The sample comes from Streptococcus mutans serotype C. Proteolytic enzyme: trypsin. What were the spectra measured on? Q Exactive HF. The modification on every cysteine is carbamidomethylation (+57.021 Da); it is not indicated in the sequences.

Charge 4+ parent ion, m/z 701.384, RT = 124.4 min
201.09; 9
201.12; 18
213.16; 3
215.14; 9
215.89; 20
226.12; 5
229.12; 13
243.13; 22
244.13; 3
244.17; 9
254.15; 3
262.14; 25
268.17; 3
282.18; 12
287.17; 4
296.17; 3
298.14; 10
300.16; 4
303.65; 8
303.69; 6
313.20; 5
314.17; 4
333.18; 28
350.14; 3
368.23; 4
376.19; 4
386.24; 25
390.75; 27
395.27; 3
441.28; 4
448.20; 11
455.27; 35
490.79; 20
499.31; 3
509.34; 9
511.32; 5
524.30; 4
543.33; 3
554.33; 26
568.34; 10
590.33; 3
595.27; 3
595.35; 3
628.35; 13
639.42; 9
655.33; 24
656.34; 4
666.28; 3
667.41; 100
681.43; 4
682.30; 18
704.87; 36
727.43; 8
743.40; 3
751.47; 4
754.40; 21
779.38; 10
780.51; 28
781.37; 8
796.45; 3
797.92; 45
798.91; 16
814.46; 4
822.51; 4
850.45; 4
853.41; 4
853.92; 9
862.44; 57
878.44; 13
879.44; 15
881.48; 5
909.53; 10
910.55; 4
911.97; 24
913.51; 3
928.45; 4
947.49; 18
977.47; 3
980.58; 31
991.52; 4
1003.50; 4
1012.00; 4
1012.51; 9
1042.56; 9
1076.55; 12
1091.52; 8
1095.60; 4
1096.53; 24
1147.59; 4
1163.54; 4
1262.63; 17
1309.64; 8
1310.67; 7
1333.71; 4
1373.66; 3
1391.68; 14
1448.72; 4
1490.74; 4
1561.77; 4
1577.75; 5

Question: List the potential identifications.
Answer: SAKVPAILEAVESVVGRPAFVSFDADK [99%]

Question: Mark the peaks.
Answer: y2 (262.14), y3 (333.18), y4 (448.20), y5 (595.27), y5^2 (298.14), y6 (682.30), y7 (781.37), y8 (928.45), y10 (1096.53), y12 (1309.64), y12^2 (655.33), y13^2 (704.87), y14^2 (754.40), y15^2 (797.92), y16^2 (862.44), y17^2 (911.97), y18^2 (947.49), y19^2 (1012.00), b3 (287.17), b4 (386.24), b6 (554.33), b7 (667.41), b8 (780.51), b8^2 (390.75), b9 (909.53), b9^2 (455.27), b10 (980.58), b10^2 (490.79), y2-18 (244.13), y13-17 (1391.68), y14-17 (1490.74), y16-17^2 (853.92), y19-17^2 (1003.50), b4-18 (368.23), b22-18^2 (1095.60), a7 (639.42), int(EA) (201.09), int(VE-28) (201.12), int(LE-28) (215.14), int(VE) (229.12), int(LE) (243.13), int(VPA) (268.17), int(PAI) (282.18), int(EAV) (300.16), int(VGR) (313.20), int(LEA) (314.17), int(SFD) (350.14), int(PAIL) (395.27), int(PAILE) (524.30), y19^2 13C (1012.51)

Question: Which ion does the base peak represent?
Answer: At m/z 667.41: b7, corresponding to the first 7 residues (SAKVPAI), charge 1+.

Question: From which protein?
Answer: Small ribosomal subunit protein uS4 (rpsD, P59133), residues 146 to 172.

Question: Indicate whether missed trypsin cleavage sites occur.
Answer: 1 missed, following K3.